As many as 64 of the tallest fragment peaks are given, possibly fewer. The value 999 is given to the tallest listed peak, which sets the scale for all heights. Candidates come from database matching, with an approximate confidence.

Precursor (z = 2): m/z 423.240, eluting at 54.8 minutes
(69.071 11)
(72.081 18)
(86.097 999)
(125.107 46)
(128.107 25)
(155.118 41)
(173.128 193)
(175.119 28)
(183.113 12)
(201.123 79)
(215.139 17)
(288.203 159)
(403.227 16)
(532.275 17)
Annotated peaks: [(175.119, "y1"), (288.203, "y2"), (403.227, "y3"), (532.275, "y4"), (201.123, "b2"), (183.113, "b2-H2O"), (173.128, "a2"), (86.097, "L/I immonium")]
Candidates:
- LSIEDLR, confident
Modifications: none | Chemical formula: C36H64N10O13 | Intensity explained: 90% | Backbone bonds with an ion: 5 of 6 | Protein: UDP-N-acetylmuramate--L-alanine ligase (murC, A0A0B6AM56) | Species: Priestia megaterium | Precursor neutral mass: 844.465 Da

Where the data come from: Species of origin: Priestia megaterium NBRC 15308 = ATCC 14581. Sample conditions: strain: NBRC 15308 (ATCC 14581). The digestion used trypsin. The instrument in this experiment was Q Exactive.